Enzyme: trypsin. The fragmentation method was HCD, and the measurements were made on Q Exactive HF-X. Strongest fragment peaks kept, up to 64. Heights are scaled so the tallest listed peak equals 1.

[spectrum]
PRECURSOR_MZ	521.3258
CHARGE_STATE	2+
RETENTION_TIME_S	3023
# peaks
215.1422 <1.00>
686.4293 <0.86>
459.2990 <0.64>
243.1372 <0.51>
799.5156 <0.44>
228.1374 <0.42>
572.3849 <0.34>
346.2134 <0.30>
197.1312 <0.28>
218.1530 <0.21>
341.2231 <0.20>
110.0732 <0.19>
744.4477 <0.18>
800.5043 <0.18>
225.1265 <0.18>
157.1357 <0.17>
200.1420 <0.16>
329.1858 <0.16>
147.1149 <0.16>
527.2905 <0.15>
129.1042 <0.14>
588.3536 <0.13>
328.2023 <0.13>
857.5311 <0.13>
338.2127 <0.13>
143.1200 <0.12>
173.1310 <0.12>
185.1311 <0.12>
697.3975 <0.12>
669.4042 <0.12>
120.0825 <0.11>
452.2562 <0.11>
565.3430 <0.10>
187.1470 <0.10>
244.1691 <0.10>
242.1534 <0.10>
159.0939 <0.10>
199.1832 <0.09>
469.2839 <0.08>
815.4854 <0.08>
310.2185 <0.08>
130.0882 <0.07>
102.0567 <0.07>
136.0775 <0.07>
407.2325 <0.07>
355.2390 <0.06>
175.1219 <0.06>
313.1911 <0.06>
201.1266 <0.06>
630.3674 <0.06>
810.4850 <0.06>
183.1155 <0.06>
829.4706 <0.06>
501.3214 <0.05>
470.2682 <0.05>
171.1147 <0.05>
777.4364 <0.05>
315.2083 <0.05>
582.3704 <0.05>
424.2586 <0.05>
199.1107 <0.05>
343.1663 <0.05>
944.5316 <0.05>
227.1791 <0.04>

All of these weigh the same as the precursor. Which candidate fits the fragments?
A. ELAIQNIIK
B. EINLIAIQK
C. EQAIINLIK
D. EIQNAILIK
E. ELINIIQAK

Which one? E, ELINIIQAK. The number of matched b and y ions is 4 for A, 6 for B, 2 for C, 3 for D and 9 for E.

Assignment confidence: 99%
Fragment annotation: 215.1422: a2, 686.4293: y6, 459.2990: y4, 243.1372: b2, 799.5156: y7, 228.1374: internal IN, 572.3849: y5, 346.2134: y3, 218.1530: y2, 341.2231: internal LIN, 225.1265: b2-H2O, 200.1420: y2-H2O, 329.1858: y3-NH3, 147.1149: y1, 129.1042: y1-H2O, 328.2023: y3-H2O, 338.2127: b3-H2O, 669.4042: y6-NH3, 452.2562: b4-H2O, 565.3430: b5-H2O, 242.1534: internal IQ, 199.1832: internal LI-CO, 469.2839: internal NIIQ, 130.0882: y1-NH3, 102.0567: a1, 355.2390: internal IIQ, 313.1911: internal IQA, 201.1266: y2-NH3, 470.2682: b4, 227.1791: internal LI